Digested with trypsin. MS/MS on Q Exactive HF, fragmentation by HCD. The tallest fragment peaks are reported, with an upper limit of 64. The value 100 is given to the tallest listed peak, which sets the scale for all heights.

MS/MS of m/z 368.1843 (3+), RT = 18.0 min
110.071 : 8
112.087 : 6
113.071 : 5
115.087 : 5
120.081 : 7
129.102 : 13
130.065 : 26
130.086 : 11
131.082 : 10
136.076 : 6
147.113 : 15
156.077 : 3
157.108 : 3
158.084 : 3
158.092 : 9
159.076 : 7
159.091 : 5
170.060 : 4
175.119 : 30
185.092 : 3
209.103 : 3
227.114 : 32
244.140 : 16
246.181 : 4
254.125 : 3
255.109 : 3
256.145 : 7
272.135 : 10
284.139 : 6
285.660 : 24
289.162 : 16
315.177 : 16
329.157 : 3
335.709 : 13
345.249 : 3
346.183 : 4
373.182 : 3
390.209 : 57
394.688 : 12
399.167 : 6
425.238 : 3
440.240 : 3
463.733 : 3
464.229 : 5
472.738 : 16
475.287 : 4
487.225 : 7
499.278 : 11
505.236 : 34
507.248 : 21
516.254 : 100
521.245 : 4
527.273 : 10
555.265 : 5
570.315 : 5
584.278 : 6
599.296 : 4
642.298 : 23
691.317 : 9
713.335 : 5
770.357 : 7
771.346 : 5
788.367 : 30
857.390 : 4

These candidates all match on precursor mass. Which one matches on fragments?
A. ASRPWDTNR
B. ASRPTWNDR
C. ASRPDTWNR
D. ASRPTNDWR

(A)
Matched b and y ions stand at 13 for A, 9 for B, 10 for C and 9 for D.

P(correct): 99%
Identified fragments: 516.254 -> y8(2+) | 390.209 -> y3 | 505.236 -> y4 | 788.367 -> y6 | 175.119 -> y1 | 507.248 -> y8-H2O(2+) | 315.177 -> b3 | 472.738 -> y7(2+) | 289.162 -> y2 | 244.140 -> SR internal | 394.688 -> y6(2+) | 527.273 -> SRPW internal | 272.135 -> y2-NH3 | 131.082 -> a2 | 691.317 -> y5 | 158.092 -> b3(2+) | 770.357 -> y6-H2O | 487.225 -> y4-H2O | 256.145 -> PW-CO internal | 159.076 -> b2 | 112.087 -> immonium R-NH3 | 399.167 -> PWD internal | 284.139 -> PW internal | 159.091 -> immonium W | 713.335 -> b6 | 464.229 -> y7-NH3(2+) | 771.346 -> y6-NH3 | 555.265 -> RPWD internal | 463.733 -> y7-H2O(2+) | 440.240 -> RPW internal | 373.182 -> y3-NH3 | 157.108 -> y1-H2O